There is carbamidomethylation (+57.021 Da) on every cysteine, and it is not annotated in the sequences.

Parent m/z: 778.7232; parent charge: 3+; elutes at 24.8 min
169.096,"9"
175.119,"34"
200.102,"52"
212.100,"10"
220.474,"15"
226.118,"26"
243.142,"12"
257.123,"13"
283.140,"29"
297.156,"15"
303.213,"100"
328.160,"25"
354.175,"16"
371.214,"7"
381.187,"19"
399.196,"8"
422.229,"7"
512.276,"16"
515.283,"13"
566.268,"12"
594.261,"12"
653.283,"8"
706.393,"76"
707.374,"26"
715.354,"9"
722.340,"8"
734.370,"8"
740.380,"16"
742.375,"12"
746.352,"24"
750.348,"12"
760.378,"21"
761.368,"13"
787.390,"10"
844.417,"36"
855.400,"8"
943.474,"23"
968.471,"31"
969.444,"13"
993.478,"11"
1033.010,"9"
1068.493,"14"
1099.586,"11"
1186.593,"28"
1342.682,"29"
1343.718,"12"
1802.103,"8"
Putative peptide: GAAAGAPSGSGAHGVSGVVGGGSAPDKR, probability 0.90
Mods: none
Molecular formula: C95H156N34O35
Precursor mass error: +0.2 ppm
Matched intensity: 53%
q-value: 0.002
Protein: BTB/POZ domain-containing protein KCTD8 (Kctd8, Q50H33)
Protein positions: 181-208
Observed mass: 2333.148 Da
Order not fixed by the main ion series: G1-A3, A4-G5, P7-A12, G14-V15, G17-V18, G21-A24, P25-D26
Assigned peaks: y1 +R = 175.119, y2 +K = 303.213, y4 +PD = 515.283, y8 = 787.390, y9 +G = 844.417, y10 +V = 943.474, y12 +GV = 1099.586, y13 +S = 1186.593, y15 +GV = 1342.682, y16²⁺ +H = 740.380, y22²⁺ = 968.471, b3 +GAA = 200.102, b5 +AG = 328.160, b6 +A = 399.196, b12 = 855.400, b6-H2O = 381.187, internal AP = 169.096, internal GAP = 226.118, internal AGAP = 297.156

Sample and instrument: Sample: Mus musculus. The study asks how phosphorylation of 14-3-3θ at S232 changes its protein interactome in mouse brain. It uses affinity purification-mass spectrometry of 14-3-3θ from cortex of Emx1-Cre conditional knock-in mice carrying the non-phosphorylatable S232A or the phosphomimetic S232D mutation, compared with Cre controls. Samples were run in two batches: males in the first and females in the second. The proteins underwent trypsin digestion. Instrument and fragmentation method: LTQ Orbitrap Velos, HCD.